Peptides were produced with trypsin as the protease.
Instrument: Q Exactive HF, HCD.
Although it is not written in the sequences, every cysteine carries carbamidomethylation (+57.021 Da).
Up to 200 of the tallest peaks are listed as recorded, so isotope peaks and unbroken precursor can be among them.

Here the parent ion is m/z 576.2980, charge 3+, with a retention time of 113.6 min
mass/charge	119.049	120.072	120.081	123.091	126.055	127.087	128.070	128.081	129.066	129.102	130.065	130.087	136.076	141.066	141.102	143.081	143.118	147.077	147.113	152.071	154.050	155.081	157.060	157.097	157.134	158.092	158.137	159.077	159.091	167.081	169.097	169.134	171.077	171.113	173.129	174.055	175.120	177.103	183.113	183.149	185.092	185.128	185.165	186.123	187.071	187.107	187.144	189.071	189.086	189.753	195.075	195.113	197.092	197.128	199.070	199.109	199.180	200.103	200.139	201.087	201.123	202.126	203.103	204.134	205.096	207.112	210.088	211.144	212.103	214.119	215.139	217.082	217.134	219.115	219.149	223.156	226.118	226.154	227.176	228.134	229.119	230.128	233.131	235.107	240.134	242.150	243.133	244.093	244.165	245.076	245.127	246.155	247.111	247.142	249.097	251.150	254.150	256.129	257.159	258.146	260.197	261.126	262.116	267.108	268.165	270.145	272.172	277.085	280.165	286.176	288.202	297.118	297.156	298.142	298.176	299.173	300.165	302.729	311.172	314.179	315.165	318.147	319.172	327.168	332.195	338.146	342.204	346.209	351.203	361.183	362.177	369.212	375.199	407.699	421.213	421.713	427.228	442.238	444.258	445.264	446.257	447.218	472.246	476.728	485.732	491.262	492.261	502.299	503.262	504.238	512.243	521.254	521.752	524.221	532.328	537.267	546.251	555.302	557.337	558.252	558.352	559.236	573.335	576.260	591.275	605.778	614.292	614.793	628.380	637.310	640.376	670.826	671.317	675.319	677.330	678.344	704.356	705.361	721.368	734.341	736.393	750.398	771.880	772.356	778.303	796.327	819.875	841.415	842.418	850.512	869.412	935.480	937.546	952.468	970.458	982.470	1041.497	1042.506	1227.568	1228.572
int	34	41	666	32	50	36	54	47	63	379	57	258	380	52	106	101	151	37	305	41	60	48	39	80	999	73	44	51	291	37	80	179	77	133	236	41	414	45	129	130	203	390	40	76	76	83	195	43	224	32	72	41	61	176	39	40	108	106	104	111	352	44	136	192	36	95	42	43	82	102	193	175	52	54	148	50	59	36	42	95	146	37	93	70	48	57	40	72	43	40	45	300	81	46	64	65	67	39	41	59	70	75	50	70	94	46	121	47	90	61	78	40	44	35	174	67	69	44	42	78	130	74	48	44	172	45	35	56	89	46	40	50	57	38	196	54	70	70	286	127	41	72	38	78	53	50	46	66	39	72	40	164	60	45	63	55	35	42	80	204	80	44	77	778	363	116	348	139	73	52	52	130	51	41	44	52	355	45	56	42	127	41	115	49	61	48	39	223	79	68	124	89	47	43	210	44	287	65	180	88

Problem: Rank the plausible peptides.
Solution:
#1 ALTTIWAEHLSEEAR, 0.99

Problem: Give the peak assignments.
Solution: a2 (157.134) | y1-NH3 (158.092) | a2 isotope (158.137) | imm W (159.091) | y1 (175.120) | b2 (185.128) | y2 (246.155) | b3-H2O (268.165) | b3 (286.176) | internal-AEH (338.146) | b4-H2O (369.212) | y3 (375.199) | y7(2+) (421.213) | y7(2+) isotope (421.713) | y8-H2O(2+) (476.728) | y8(2+) (485.732) | b9-H2O(2+) (503.262) | y4 (504.238) | y9-H2O(2+) (512.243) | y9(2+) (521.254) | y9(2+) isotope (521.752) | internal-WAEH (524.221) | y5 (591.275) | y10-NH3(2+) (605.778) | y10(2+) (614.292) | y10(2+) isotope (614.793) | y11(2+) (670.826) | y6 (704.356) | y6 isotope (705.361) | y13(2+) (771.880) | y7 (841.415) | y7 isotope (842.418) | y8 (970.458) | y9 (1041.497) | y9 isotope (1042.506) | y10 (1227.568) | y10 isotope (1228.572)

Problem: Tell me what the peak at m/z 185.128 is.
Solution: m/z 185.128 corresponds to b2, i.e. the first 2 residues (AL), charge 1+.